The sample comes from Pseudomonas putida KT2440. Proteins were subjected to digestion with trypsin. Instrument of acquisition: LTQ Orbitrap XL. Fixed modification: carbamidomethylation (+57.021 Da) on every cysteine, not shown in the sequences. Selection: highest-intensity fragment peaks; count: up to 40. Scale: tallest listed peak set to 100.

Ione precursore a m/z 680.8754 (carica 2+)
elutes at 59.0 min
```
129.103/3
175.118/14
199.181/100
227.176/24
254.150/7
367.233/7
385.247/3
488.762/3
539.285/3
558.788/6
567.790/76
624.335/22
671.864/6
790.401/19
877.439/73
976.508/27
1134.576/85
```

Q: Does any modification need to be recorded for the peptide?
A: No, none.

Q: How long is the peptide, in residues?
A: Its length is 13 residues.

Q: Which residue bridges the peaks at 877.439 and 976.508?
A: Subtraction gives 99.069, which matches the residue mass of valine (V) (99.068).

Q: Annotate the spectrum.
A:
m/z 175.118: y1
m/z 199.181: a2
m/z 227.176: b2
m/z 367.233: b4-H2O
m/z 385.247: b4
m/z 488.762: y9^2+
m/z 539.285: y10^2+
m/z 558.788: y11-H2O^2+
m/z 567.790: y11^2+
m/z 624.335: y12^2+
m/z 671.864: parent-H2O^2+
m/z 790.401: y7
m/z 877.439: y8
m/z 976.508: y9
m/z 1134.576: y11

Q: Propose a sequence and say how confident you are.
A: LIGTVSSAEKAER
Probability: 99%

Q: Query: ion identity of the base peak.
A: The m/z 199.181 peak is a2, meaning the first 2 residues (LI), charge 1+, minus CO.

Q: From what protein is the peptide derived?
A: NADPH:quinone reductase (qor-I, Q88RQ7), residues 168 to 180.

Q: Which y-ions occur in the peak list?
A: y1, y7, y8, y9, y10, y11 and y12.

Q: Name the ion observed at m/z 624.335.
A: m/z 624.335 represents y12^2+, namely the last 12 residues (IGTVSSAEKAER), charge 2+.